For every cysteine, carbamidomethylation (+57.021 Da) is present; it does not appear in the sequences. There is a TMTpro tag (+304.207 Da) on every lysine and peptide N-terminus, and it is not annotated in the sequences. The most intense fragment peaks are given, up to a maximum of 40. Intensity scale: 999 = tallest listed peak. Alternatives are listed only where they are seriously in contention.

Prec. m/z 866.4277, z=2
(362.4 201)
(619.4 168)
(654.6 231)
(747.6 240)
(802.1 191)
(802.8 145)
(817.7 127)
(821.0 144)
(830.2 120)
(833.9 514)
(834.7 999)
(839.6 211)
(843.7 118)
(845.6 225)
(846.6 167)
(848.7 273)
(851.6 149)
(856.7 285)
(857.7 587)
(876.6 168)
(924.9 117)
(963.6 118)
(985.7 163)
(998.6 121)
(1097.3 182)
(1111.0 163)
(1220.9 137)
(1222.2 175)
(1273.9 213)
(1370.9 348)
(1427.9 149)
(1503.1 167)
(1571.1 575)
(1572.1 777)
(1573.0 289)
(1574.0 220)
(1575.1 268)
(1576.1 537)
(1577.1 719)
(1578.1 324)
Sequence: GPCQESFYNLGR [0.99]
Chemical formula: C69[13C]7H115N19[15N]2O23S
Mass error: +2.2 ppm
Bond coverage: 5 of 11
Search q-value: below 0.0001
From protein: General transcription factor 3C polypeptide 3 (GTF3C3, Q9Y5Q9)
Location: 808-819
Species: Homo sapiens
Order taken from the database: P2-C3, F7-R12
Peak annotations: {"b1+": 362.4, "b3+": 619.4, "b4+": 747.6, "y7-NH3+": 839.6, "a5+": 848.7, "y7+": 856.7, "parent-H2O++": 857.7, "b5+": 876.6, "b6+": 963.6, "y8+": 985.7, "y10+ or b8+": 1273.9, "y11+": 1370.9}

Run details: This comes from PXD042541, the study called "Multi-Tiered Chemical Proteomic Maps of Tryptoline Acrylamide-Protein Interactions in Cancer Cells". Organism(s): Homo sapiens. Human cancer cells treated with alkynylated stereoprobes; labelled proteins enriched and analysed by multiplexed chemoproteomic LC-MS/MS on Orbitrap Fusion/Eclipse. The protein sample was treated with trypsin for digestion. Fragmentation: CID. Expect fragment mass errors of up to 0.5 m/z.